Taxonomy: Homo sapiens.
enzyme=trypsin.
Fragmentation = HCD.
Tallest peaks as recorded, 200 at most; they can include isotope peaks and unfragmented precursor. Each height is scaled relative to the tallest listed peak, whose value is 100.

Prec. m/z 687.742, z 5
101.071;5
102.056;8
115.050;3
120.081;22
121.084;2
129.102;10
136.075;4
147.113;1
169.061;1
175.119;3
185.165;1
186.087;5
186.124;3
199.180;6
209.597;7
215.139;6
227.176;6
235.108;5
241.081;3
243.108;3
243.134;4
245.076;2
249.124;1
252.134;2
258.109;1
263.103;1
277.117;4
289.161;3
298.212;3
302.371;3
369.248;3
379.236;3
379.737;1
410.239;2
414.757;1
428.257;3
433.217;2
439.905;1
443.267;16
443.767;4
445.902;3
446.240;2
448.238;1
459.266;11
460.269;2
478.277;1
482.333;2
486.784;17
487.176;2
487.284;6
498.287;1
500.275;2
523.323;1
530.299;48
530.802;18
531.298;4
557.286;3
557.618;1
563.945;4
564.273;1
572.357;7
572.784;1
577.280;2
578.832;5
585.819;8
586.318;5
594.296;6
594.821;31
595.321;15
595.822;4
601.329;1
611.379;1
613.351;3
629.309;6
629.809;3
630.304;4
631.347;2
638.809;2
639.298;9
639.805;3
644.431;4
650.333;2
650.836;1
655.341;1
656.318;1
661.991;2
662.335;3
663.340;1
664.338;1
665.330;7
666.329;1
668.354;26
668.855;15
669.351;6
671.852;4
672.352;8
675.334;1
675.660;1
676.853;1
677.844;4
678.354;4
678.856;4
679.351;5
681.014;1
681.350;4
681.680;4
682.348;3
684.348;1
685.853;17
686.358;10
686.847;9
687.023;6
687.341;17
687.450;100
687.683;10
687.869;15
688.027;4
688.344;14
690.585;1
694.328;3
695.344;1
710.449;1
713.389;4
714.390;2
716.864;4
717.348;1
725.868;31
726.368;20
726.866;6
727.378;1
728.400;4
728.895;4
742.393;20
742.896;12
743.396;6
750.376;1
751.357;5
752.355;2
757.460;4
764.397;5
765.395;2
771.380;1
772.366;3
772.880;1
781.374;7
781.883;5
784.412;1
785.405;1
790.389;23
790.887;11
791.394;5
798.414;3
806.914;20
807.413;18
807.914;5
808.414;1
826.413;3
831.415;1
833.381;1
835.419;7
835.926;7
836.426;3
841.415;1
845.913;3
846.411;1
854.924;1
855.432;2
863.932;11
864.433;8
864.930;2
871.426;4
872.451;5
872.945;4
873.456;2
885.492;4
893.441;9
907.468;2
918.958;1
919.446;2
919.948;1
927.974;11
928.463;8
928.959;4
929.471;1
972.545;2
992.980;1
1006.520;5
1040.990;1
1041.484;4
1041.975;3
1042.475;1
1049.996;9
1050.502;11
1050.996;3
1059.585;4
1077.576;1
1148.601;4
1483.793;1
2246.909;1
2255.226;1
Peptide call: LEKEIETYHNLLEGGQEDFESSGAGKIGLGGR picked at isotope +1 (0.90)
Mods: none
Elemental formula: C148H233N41O53
Monoisotopic mass: 3432.6797 Da
Cleavages seen: 24 of 31
From protein: Keratin, type I cytoskeletal 9 (KRT9, P35527)
Precursor neutral mass: 3433.674 Da (M+1 peak)
Order not fixed by the main ion series: L1-E2, K3-E4, T7-Y8, H9-N10, G25-K26, G28-L29
Fragment annotation: 101.071: immonium Q, 102.056: immonium E, 115.050: internal-GG, 120.081: immonium F, 121.084: immonium F iso1, 136.075: immonium Y, 175.119: y1, 186.087: internal-GQ, 186.124: internal-GK, 199.180: internal-LL-CO, 215.139: a2, 227.176: internal-LL, 235.108: internal-DF-CO, 243.108: internal-GGQ, 243.134: b2, 245.076: internal-ED, 249.124: internal-FE-CO, 258.109: internal-QE, 263.103: internal-DF, 277.117: internal-FE, 289.161: y3, 379.236: y8 2+, 379.737: y8 2+ iso1, 414.757: y9 2+, 443.267: y10 2+, 443.767: y10 2+ iso1, 445.902: y14 3+, 446.240: y14 3+ iso1, 459.266: y5, 460.269: y5 iso1, 478.277: y11-NH3 2+, 486.784: y11 2+, 487.284: y11 2+ iso1, 500.275: b4, 530.299: y12 2+, 530.802: y12 2+ iso1, 557.286: b14 3+, 557.618: b14 3+ iso1, 572.357: y6, 585.819: y13-H2O 2+, 586.318: y13-H2O 2+ iso1, 594.821: y13 2+, 595.321: y13 2+ iso1, 595.822: y13 2+ iso2, 613.351: b5, 629.309: b10 2+, 629.809: b10 2+ iso1, 661.991: b17 3+, 668.354: y14 2+, 668.855: y14 2+ iso1, 669.351: y14 2+ iso2, 676.853: b11-H2O 2+, 685.853: b11 2+, 686.358: b11 2+ iso1, 716.864: y15-H2O 2+, 717.348: y15-NH3 2+, 725.868: y15 2+, 726.368: y15 2+ iso1, 726.866: y15 2+ iso2, 742.393: b6, 743.396: b6 iso1, 757.460: y8, 781.374: y16-H2O 2+, 790.389: y16 2+, 790.887: y16 2+ iso1, 791.394: y16 2+ iso2, 806.914: b13 2+, 807.413: b13 2+ iso1, 807.914: b13 2+ iso2, 808.414: b13 2+ iso3, 826.413: b7-NH3, 835.419: b14 2+, 835.926: b14 2+ iso1, 836.426: b14 2+ iso2, 845.913: y17-NH3 2+, 846.411: y17-NH3 2+ iso1, 854.924: b15-H2O 2+, 855.432: b15-NH3 2+, 863.932: b15 2+, 864.433: b15 2+ iso1, 864.930: b15 2+ iso2, 918.958: b16-H2O 2+, 919.446: b16-NH3 2+, 919.948: b16-NH3 2+ iso1, 927.974: b16 2+, 972.545: y11, 1006.520: b8, 1040.990: b18-H2O 2+, 1041.484: b18-NH3 2+, 1049.996: b18 2+, 1050.502: b18 2+ iso1, 1050.996: b18 2+ iso2, 1059.585: y12, 1483.793: b12